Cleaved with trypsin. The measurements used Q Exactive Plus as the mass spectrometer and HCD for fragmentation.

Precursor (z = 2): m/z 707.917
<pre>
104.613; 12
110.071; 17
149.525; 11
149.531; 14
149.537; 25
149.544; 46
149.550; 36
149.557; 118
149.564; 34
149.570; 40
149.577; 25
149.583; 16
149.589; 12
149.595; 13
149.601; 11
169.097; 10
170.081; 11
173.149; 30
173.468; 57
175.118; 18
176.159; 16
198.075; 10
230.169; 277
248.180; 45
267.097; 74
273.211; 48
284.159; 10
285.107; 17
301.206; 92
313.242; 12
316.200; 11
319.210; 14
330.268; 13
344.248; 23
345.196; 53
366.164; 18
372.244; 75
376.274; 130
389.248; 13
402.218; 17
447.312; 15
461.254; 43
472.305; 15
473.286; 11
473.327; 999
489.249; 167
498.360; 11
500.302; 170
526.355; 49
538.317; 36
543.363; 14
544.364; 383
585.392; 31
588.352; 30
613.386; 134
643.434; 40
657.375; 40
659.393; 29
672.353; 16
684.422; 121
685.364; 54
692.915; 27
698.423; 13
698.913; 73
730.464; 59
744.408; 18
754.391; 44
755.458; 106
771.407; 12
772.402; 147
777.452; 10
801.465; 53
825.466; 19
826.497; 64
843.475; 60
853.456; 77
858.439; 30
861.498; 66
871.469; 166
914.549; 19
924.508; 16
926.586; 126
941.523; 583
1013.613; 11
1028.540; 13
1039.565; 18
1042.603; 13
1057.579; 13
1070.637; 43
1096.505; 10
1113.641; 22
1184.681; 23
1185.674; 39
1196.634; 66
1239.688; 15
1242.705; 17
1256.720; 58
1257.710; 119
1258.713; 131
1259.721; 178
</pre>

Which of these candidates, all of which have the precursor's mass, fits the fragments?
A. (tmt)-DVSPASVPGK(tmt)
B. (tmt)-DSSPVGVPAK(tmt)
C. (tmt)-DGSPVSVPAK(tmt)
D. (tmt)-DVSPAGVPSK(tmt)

Choice C ((tmt)-DGSPVSVPAK(tmt)).

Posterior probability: 99%
Ion assignments: 230.169 cleaved tag | 284.159 SPV internal | 345.196 b1 | 376.274 y1 | 402.218 b2 | 447.312 y2 | 461.254 a3 | 489.249 b3 | 526.355 y3-18 | 544.364 y3 | 643.434 y4 | 657.375 a5 | 685.364 b5 | 698.913 prec-18^2 | 730.464 y5 | 744.408 a6 | 754.391 b6-18 | 772.402 b6 | 843.475 a7 | 853.456 b7-18 | 871.469 b7 | 926.586 y7 | 1013.613 y8 | 1039.565 b9 | 1070.637 y9